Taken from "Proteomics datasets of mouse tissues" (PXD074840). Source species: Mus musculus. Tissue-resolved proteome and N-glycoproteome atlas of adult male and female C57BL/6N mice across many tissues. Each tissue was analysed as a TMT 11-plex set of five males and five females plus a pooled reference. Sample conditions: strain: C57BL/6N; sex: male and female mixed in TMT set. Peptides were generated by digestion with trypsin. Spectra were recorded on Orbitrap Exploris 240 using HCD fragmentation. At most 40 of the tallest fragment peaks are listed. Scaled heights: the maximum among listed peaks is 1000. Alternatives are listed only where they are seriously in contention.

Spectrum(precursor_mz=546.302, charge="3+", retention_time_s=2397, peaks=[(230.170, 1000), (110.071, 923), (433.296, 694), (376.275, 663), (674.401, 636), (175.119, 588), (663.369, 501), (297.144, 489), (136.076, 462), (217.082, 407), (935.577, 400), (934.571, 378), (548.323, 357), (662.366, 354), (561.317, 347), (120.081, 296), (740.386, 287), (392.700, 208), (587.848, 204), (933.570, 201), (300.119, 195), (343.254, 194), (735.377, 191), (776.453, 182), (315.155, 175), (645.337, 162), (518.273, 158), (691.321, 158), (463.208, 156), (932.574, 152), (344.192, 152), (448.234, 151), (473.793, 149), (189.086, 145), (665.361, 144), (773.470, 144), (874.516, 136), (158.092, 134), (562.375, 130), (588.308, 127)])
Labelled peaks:
* 175.12 = y1
* 463.21 = y3
* 691.32 = y5
* 343.25 = b1
* 473.79 = b4^2+
* 587.85 = b6^2+
* 158.09 = y1-17
* 230.17 = cleaved tag
First choice: [TMT6plex]-IMK[TMT6plex]DLDQC[Carbamidomethyl]R (0.90)
Mods: a TMT 6/10/11-plex tag on the N-terminus, a TMT 6/10/11-plex tag on K3 and carbamidomethylation on C8
Formula: C63[13C]8H123N17[15N]2O20S2
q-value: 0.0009
From protein: Protein S100-A10 (S100a10, P08207)
Precursor neutral mass: 1635.884 Da
Order taken from the database: M2-D4, L5-D6, Q7-C8